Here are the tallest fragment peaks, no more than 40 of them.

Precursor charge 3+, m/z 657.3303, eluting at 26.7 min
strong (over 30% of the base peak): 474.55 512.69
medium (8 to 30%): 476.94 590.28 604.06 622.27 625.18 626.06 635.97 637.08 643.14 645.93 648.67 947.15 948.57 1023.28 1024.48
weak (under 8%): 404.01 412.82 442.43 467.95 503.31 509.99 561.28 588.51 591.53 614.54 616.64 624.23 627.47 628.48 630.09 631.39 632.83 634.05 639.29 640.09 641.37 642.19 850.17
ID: (+229.16)-QGPGGPTQAPPYPGM(+15.99)NR
Reliability: 90%
Monoisotopic mass: 1968.9679 Da; Intensity explained: 55%; Cleavages seen: 6 of 16; Protein's organism: Homo sapiens; Residues the ladder does not order: Q1-G5, T7-Q8, P11-Y12, P13-R17
Marked peaks: y8^2 = 474.55, b8^2 = 476.94, b9^2 = 512.69, y5 = 590.28, y11^2 = 624.23, b5 = 626.06, y7 = 850.17, y8 = 947.15, b9 = 1023.28, b9 isotope = 1024.48

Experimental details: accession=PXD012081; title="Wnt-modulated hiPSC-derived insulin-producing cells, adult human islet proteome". This sample is of Homo sapiens origin. Recorded for this sample: run type: fraction series; material: hiPSC-derived pancreatic endocrine cells and adult pancreatic islets (mixed in TMT pool); extract: basic pH reversed-phase peptide fraction. The enzyme used for digestion was trypsin. Acquisition details: instrument Orbitrap Fusion, fragmentation CID. Fragment masses are of low resolution, good to about 0.5 m/z.